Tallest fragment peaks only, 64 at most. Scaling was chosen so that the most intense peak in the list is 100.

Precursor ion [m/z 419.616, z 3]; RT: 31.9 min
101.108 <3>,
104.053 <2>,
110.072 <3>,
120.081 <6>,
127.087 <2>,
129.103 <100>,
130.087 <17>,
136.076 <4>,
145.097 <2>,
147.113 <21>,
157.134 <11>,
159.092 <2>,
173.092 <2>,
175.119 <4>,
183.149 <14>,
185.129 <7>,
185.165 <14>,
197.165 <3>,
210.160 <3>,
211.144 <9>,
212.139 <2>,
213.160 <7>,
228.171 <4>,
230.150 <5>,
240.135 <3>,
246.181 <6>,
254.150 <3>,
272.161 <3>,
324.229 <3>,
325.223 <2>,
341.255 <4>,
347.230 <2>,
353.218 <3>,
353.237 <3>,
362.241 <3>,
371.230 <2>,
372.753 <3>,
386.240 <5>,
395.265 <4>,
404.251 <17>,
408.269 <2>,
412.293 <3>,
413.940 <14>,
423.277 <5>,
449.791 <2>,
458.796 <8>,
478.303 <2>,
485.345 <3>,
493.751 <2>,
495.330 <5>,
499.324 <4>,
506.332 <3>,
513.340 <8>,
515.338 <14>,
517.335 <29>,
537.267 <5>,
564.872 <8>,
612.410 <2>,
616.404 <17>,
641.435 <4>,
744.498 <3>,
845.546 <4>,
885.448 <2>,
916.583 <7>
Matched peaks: 147.113 y1+ | 246.181 y2+ | 347.230 y3+ | 404.251 y4+ | 517.335 y5+ | 616.404 y6+ | 744.498 y7+ | 372.753 y7++ | 845.546 y8+ | 423.277 y8++ | 916.583 y9+ | 458.796 y9++ | 515.338 y10++ | 564.872 y11++ | 228.171 b2+ | 341.255 b3+ | 412.293 b4+ | 513.340 b5+ | 641.435 b6+ | 506.332 b10++ | 129.103 y1-H2O+ | 130.087 y1-NH3+ | 386.240 y4-H2O+ | 499.324 y5-H2O+ | 449.791 y9-H2O++ | 210.160 b2-H2O+ | 211.144 b2-NH3+ | 324.229 b3-NH3+ | 395.265 b4-NH3+ | 495.330 b5-H2O+ | 362.241 b7-NH3++ | 101.108 a1+ | 485.345 a5+ | 413.940 p-NH3+++ | 145.097 int(AT-CO) | 157.134 int(LA-CO) | 173.092 int(AT) | 185.129 int(LA) | 185.165 int(VL-CO) | 212.139 int(TK-H2O) | 213.160 int(VL) | 230.150 int(TK) | 254.150 int(LGT-H2O) | 272.161 int(LGT) | 371.230 int(VLGT)
Interpretation: KVLATKVLGTVK
ID confidence: low, 50%
Also possible: KVIATKVLGTVK (low, 50%)
Observed mass: 1255.826 Da

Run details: The origin of the sample is Homo sapiens. The peptides come from proteins digested with trypsin. Precursors were fragmented using HCD.